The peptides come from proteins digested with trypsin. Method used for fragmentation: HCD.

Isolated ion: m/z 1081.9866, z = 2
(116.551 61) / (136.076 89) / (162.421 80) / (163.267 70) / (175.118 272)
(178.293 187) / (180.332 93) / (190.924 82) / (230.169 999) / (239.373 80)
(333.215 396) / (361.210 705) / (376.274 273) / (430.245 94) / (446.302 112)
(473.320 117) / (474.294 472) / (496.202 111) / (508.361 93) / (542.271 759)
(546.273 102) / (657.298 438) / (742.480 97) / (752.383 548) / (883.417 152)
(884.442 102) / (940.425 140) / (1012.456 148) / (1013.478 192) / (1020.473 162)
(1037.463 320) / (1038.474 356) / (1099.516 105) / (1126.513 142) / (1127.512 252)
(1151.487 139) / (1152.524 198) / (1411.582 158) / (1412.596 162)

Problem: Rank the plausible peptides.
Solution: (+229.16)-MLYDMENPPADDYFGR
Confidence: 0.99

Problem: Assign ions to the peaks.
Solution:
imm Y: 136.076
y1: 175.118
cleaved tag: 230.169
a1: 333.215
b1: 361.210
a2: 446.302
b2: 474.294
internal PPADD: 496.202
y4: 542.271
y5: 657.298
b4: 752.383
b5: 883.417
y8: 940.425
b6: 1012.456
y9: 1037.463
y9 iso1: 1038.474
b7: 1126.513
y12: 1411.582
y12 iso1: 1412.596

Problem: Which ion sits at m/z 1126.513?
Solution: The ion b7 accounts for m/z 1126.513: the first 7 residues (MLYDMEN), charge 1+.

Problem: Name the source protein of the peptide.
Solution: Lipoma-preferred partner homolog (Lpp, Q8BFW7, Mus musculus), residues 401 to 416.

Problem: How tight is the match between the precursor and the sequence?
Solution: Error in ppm: -3.0 (calculated m/z 1081.9899).